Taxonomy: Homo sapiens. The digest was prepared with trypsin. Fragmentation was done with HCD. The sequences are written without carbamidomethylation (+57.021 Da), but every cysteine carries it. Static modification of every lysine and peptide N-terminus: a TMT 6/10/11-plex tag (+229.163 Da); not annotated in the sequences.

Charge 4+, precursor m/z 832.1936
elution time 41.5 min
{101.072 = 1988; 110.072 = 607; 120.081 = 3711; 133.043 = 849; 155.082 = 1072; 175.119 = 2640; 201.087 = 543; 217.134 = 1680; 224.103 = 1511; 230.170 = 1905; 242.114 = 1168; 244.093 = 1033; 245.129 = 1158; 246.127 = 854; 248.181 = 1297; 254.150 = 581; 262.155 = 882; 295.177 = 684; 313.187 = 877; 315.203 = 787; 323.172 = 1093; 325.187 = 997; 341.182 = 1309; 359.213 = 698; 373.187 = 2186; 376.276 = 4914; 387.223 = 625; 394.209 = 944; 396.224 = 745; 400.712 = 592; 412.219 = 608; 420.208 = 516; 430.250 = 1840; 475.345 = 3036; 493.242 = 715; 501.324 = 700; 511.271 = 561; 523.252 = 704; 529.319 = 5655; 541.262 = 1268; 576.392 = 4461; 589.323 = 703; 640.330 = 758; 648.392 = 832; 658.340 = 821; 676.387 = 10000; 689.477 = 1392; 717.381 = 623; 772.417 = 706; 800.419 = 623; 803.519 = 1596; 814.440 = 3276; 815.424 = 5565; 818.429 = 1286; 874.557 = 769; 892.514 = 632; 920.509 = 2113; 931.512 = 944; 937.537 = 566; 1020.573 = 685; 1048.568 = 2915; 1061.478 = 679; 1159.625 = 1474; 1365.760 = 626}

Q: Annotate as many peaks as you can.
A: [(376.276, "y1"), (475.345, "y2"), (576.392, "y3"), (689.477, "y4"), (803.519, "y5"), (874.557, "y6"), (1365.760, "y10"), (359.213, "b1"), (430.250, "b2"), (529.319, "b3"), (676.387, "b4"), (920.509, "b6"), (1048.568, "b7"), (501.324, "a3"), (648.392, "a4"), (892.514, "a6"), (1020.573, "a7"), (155.082, "internal-PG"), (201.087, "internal-AE"), (217.134, "internal-FP-CO"), (224.103, "internal-PGS-H2O"), (242.114, "internal-PGS"), (244.093, "internal-DQ"), (245.129, "internal-FP"), (341.182, "internal-PGSV"), (373.187, "internal-PFQ"), (412.219, "internal-PGSVA"), (541.262, "internal-PGSVAE"), (101.072, "imm. Q"), (120.081, "imm. F"), (133.043, "imm. C(cam)"), (230.170, "whole tag")]

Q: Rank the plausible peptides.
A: EAVFPFQPGSVAEVCITFDQANLTVK
Conf.: confident

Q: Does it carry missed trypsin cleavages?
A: None.

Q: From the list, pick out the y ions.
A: y1, y2, y3, y4, y5, y6 and y10.